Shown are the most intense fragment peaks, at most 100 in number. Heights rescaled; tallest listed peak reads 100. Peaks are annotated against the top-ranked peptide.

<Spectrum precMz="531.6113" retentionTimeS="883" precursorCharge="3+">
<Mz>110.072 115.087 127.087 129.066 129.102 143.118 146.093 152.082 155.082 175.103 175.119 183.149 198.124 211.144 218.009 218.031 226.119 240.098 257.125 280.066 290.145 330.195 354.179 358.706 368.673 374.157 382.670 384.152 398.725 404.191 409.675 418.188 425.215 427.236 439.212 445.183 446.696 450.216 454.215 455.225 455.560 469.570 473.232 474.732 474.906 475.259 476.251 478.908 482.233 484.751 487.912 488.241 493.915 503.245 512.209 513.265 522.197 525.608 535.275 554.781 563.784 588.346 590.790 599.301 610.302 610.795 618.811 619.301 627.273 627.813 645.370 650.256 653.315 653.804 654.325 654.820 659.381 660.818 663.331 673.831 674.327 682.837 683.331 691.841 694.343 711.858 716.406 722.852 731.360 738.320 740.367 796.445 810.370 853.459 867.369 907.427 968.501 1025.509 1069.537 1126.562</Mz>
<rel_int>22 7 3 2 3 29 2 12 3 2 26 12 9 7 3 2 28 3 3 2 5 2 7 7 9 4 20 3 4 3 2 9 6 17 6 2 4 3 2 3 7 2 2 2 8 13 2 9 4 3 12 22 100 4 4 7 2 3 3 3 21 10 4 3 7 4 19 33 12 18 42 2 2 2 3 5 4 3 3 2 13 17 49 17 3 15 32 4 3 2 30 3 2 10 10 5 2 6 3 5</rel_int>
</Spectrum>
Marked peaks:
- 175.119: y1 +R
- 290.145: y2 +D
- 475.259: y3 +K[+57.0215]
- 588.346: y4 +I
- 645.370: y5 +G
- 716.406: y6 +A
- 358.706: y6++
- 853.459: y7 +H
- 427.236: y7++
- 968.501: y8 +D
- 484.751: y8++
- 1025.509: y9 +G
- 513.265: y9++
- 1126.562: y10 +T
- 563.784: y10++
- 627.813: y11++ +Q
- 691.841: y12++ +Q
- 493.915: y13+++ +P
- 211.144: b2 +LP
- 740.367: b7
- 439.212: b8++ +H
- 474.732: b9++ +A
- 503.245: b10++ +G
- 554.781: y10-H2O++
- 618.811: y11-H2O++
- 619.301: y11-NH3++
- 682.837: y12-H2O++
- 683.331: y12-NH3++
- 731.360: y13-H2O++
- 183.149: a2
- 525.608: precursor-H2O+++
- 129.066: int. AG
- 198.124: int. PQ-CO
- 226.119: int. PQ
- 257.125: int. QQ
- 354.179: int. PQQ
- 455.225: int. PQQT
- 627.273: int. PQQTGD
- 110.072: H immonium
Peptide candidates: {"LPQQTGDHAGIK[+57.0215]DR": 0.85, "none of these": 0.15}
Calculated mass: 1591.8067 Da | Intensity explained: 65% | Bond coverage: 13 of 13 | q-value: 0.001 | Organism: Homo sapiens | Neutral mass: 1591.812 Da | Order not shown by the fragments: none

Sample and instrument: The sample was obtained from Homo sapiens. Digestion: trypsin. Fragmentation: HCD; instrument: Q Exactive.